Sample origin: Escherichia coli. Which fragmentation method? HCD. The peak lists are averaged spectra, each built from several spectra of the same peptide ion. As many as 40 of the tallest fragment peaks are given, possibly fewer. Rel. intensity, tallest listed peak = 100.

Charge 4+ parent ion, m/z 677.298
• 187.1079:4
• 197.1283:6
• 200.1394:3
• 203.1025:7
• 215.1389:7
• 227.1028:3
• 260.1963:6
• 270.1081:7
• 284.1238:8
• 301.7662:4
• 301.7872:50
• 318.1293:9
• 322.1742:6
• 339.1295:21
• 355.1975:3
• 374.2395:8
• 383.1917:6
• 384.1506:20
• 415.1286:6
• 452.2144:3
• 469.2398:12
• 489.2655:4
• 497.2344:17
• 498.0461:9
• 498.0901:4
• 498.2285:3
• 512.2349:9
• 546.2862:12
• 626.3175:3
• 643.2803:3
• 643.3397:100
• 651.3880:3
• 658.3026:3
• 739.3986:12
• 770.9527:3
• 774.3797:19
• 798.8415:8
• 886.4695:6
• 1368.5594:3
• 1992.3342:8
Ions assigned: y2 at 260.1963; y3 at 374.2395; y4 at 489.2655; y5 at 546.2862; y6 at 643.3397; y6++ at 322.1742; y7 at 774.3797; b2 at 203.1025; b3 at 318.1293; y6-NH3 at 626.3175; internal PE at 227.1028; internal PGD at 270.1081; internal PEG at 284.1238; internal PEGV at 383.1917; internal PGDN at 384.1506; internal PGDNI at 497.2344; internal PEGVE at 512.2349; internal PEGVEM at 643.2803
First choice: TTDVT[+79.9663]GT[+79.9663]IELPEGVEMVMPGDNIK (0.85) / something else (0.15)
Modified residues: phosphorylation on T5 and phosphorylation on T7
Chemical formula: C108H182N26O46P2S2
Calculated mass: 2705.1618 Da